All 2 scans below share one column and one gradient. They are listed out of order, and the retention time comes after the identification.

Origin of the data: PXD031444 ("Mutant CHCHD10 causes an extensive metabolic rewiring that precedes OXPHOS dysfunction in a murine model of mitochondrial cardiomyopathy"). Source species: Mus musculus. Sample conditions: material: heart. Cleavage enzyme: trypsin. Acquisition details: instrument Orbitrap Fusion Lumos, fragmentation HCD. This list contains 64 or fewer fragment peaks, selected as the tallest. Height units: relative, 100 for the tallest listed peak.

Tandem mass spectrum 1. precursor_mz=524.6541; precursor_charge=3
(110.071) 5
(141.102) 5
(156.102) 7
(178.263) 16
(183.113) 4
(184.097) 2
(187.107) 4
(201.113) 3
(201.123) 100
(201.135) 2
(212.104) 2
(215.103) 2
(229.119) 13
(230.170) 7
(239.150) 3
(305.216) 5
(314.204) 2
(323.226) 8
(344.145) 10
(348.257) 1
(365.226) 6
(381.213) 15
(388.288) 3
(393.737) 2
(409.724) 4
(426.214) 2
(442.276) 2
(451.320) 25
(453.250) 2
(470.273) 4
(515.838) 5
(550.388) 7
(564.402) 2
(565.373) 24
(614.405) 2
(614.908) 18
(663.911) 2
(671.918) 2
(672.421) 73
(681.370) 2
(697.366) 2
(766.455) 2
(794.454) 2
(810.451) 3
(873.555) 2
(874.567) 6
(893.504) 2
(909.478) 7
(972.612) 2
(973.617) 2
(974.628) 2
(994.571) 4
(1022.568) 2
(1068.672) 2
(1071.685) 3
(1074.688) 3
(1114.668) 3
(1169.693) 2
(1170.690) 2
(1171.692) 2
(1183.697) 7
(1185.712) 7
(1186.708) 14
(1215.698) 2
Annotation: 451.32 y1; 550.39 y2; 874.57 y5; 515.84 y6(2+); 565.37 y7(2+); 614.91 y8(2+); 672.42 y9(2+); 229.12 b2; 344.15 b3; 909.48 b8; 1022.57 b9; 663.91 y9-NH3(2+); 201.12 a2; 994.57 a9; 187.11 int DV-CO; 212.10 int PN; 215.10 int DV; 470.27 int DVVR; 305.22 whole tag
Call: DIDVVRPNIVK[+304.2071] (confidence 0.99)
Recorded at 48.8 min

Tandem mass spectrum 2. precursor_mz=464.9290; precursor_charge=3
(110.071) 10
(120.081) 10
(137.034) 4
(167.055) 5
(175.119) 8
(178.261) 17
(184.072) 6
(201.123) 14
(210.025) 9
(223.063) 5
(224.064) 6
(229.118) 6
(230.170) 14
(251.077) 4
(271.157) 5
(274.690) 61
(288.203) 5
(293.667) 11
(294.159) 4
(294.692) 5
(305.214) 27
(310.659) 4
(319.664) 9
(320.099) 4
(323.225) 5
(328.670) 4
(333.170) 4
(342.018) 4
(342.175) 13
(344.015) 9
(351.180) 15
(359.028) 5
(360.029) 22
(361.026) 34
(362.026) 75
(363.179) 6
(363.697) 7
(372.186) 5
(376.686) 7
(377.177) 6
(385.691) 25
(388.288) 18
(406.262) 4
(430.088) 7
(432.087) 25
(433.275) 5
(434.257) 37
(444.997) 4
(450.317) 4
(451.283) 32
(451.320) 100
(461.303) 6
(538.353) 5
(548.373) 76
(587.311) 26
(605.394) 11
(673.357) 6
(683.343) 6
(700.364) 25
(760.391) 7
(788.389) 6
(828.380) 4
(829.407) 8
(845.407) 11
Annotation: 451.32 y1; 548.37 y2; 274.69 y2(2+); 605.39 y3; 434.26 b1; 587.31 b2; 294.16 b2(2+); 351.18 b3(2+); 788.39 b4; 845.41 b5; 683.34 b3-H2O; 342.18 b3-H2O(2+); 385.69 b4-H2O(2+); 828.38 b5-NH3; 406.26 a1; 673.36 a3; 760.39 a4; 110.07 imm H; 305.21 whole tag
Call: [+304.2071]-EH[+15.9949]NSGPK[+304.2071] (confidence 0.90)
Recorded at 14.2 min